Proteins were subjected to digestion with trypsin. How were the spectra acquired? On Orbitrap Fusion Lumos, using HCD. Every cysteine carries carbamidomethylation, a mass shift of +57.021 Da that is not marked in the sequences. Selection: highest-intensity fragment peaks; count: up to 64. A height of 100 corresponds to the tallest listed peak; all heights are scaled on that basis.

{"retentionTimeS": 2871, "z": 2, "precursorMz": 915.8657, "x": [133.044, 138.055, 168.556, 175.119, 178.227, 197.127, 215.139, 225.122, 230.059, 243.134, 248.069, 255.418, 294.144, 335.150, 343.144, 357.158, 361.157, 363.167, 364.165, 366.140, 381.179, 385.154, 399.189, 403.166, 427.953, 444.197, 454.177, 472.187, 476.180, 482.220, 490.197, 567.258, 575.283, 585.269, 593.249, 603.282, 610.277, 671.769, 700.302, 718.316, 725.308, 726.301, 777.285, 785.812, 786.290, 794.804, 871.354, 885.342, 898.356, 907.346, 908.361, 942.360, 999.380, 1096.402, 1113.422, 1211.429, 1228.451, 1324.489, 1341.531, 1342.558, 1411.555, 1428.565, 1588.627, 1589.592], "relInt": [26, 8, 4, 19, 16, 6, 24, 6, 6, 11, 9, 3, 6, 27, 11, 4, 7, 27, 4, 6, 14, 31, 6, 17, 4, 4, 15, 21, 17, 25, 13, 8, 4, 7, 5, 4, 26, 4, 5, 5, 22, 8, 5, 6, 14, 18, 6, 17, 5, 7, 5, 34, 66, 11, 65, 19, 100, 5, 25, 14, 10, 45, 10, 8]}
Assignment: EICSLDNGGCDQFCR, probability 99%
Modifications: only the fixed ones
Monoisotopic mass: 1829.7131 Da
Precursor error: +2.0 ppm
Bond coverage: 13 of 14
Residues the ladder does not order: E1-I2
Peak identities: 175.119 [y1], 335.150 [y2], 482.220 [y3], 610.277 [y4], 725.308 [y5], 885.342 [y6], 942.360 [y7], 999.380 [y8], 1113.422 [y9], 1228.451 [y10], 1341.531 [y11], 1428.565 [y12], 794.804 [y13^2], 243.134 [b2], 403.166 [b3], 490.197 [b4], 603.282 [b5], 718.316 [b6], 593.249 [y4-NH3], 1096.402 [y9-NH3], 1211.429 [y10-NH3], 786.290 [y13-NH3^2], 225.122 [b2-H2O], 385.154 [b3-H2O], 472.187 [b4-H2O], 585.269 [b5-H2O], 700.302 [b6-H2O], 215.139 [a2], 575.283 [a5], 907.346 [prec-NH3^2], 230.059 [int. CS-H2O], 248.069 [int. CS], 343.144 [int. ICS-H2O], 361.157 [int. ICS], 476.180 [int. CSLD], 133.044 [C(cam) immonium]